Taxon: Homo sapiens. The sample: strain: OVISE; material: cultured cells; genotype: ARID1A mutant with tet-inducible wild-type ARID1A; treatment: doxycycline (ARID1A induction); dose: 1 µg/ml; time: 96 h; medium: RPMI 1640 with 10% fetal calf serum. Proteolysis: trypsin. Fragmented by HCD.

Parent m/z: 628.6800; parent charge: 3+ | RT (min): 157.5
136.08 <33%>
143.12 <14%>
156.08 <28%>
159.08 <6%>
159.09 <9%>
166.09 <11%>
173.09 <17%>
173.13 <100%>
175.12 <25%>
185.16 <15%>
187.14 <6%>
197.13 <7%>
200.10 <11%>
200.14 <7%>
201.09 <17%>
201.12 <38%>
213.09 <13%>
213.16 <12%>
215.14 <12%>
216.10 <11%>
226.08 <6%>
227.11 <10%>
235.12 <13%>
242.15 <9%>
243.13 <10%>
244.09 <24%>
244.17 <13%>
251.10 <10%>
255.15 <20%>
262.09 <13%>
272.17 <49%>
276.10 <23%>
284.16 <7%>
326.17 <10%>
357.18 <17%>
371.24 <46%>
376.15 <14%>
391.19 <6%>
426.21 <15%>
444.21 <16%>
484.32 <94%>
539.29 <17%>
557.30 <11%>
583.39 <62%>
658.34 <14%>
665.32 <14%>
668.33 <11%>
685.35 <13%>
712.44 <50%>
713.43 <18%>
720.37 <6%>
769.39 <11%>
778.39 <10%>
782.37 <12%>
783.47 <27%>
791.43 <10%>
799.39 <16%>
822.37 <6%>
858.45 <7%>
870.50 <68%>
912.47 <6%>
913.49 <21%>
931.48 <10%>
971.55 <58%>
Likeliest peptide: TVNELQNLTSAEVIVPR with an M+1 precursor, high
Elemental formula: C81H139N23O28 | Calculated monoisotopic mass: 1882.0160 Da | Bond coverage: 14 of 16 | From protein: Insulin-like growth factor 2 mRNA-binding protein 2 (IGF2BP2, Q9Y6M1) | Order taken from the database: T1-V2, N3-E4
Assigned peaks:
136.08 <33%> (?)
143.12 <14%> (?)
156.08 <28%> (?)
159.08 <6%> (internal SA)
159.09 <9%> (?)
166.09 <11%> (?)
173.09 <17%> (internal AE-CO)
173.13 <100%> (a2)
175.12 <25%> (y1)
185.16 <15%> (internal VI-CO)
187.14 <6%> (internal LT-CO)
197.13 <7%> (internal VP)
200.10 <11%> (?)
200.14 <7%> (?)
201.09 <17%> (internal AE)
201.12 <38%> (b2)
213.09 <13%> (?)
213.16 <12%> (internal VI)
215.14 <12%> (internal LT)
216.10 <11%> (internal NE-CO)
226.08 <6%> (internal NE-H2O)
227.11 <10%> (?)
235.12 <13%> (?)
242.15 <9%> (internal LQ)
243.13 <10%> (internal EL)
244.09 <24%> (internal NE)
244.17 <13%> (?)
251.10 <10%> (?)
255.15 <20%> (y2-NH3)
262.09 <13%> (?)
272.17 <49%> (y2)
276.10 <23%> (?)
284.16 <7%> (?)
326.17 <10%> (?)
357.18 <17%> (internal NEL)
371.24 <46%> (y3)
376.15 <14%> (?)
391.19 <6%> (?)
426.21 <15%> (?)
444.21 <16%> (b4)
484.32 <94%> (y4)
539.29 <17%> (b5-H2O)
557.30 <11%> (b5)
583.39 <62%> (y5)
658.34 <14%> (?)
665.32 <14%> (?)
668.33 <11%> (b6-NH3)
685.35 <13%> (b6)
712.44 <50%> (y6)
713.43 <18%> (?)
720.37 <6%> (?)
769.39 <11%> (?)
778.39 <10%> (?)
782.37 <12%> (b7-NH3)
783.47 <27%> (y7)
791.43 <10%> (?)
799.39 <16%> (b7)
822.37 <6%> (?)
858.45 <7%> (?)
870.50 <68%> (y8)
912.47 <6%> (b8)
913.49 <21%> (?)
931.48 <10%> (?)
971.55 <58%> (y9)